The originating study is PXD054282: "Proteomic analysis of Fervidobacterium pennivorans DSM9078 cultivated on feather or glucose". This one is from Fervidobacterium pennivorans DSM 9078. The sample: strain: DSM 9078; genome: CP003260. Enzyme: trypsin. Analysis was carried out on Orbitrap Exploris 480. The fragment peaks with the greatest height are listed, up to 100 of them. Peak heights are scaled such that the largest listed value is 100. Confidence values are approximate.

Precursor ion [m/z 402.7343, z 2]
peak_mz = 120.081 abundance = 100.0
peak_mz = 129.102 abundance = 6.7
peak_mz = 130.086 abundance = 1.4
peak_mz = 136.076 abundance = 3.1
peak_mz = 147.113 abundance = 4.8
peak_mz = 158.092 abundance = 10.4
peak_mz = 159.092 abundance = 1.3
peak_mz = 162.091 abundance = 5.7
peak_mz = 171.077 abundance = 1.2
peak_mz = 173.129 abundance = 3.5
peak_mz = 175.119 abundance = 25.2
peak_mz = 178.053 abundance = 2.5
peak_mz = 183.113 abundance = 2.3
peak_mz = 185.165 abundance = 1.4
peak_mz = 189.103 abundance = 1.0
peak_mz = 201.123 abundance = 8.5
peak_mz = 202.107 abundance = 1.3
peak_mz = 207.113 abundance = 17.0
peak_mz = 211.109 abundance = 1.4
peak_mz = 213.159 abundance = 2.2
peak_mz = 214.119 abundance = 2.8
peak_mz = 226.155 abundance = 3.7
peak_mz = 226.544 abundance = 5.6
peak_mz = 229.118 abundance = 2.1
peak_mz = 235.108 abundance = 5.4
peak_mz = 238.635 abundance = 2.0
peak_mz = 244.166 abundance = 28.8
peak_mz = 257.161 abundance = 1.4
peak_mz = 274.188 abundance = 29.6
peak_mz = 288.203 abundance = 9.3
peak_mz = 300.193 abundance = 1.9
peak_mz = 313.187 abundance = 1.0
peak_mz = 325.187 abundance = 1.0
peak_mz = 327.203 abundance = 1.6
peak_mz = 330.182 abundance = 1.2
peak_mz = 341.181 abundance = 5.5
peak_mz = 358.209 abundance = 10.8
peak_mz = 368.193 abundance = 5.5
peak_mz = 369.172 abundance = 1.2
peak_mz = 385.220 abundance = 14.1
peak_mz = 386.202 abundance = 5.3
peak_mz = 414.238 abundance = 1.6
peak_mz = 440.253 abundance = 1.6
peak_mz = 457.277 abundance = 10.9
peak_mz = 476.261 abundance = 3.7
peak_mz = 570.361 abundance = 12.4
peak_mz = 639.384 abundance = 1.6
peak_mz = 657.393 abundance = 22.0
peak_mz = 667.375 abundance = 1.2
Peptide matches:
1. FSIVNPK, secure, 99%
PTMs: none; Chemical formula: C38H61N9O10; Calculated mass: 803.4541 Da; Error: -0.1 ppm; Explained intensity: 66%; Backbone bonds with an ion: 6 of 6; Protein: ABC-type dipeptide transport system, periplasmic component (Ferpe_1462, H9UDD8); Position in protein: 235-241; Observed mass: 803.454 Da; Peptide ends: one end was not made by the enzyme
Explained peaks:
120.08 → Imm-F
129.10 → y1-H2O
130.09 → y1-NH3
147.11 → y1
173.13 → internal SI-CO
183.11 → internal SI-H2O
185.17 → internal IV-CO
201.12 → internal SI
207.11 → a2
213.16 → internal IV
214.12 → internal VN
226.16 → y2-H2O
235.11 → b2
244.17 → y2
300.19 → internal SIV
327.20 → internal IVN
330.18 → b3-H2O
341.18 → y3-NH3
358.21 → y3
414.24 → internal SIVN
440.25 → y4-NH3
457.28 → y4
570.36 → y5
639.38 → y6-H2O
657.39 → y6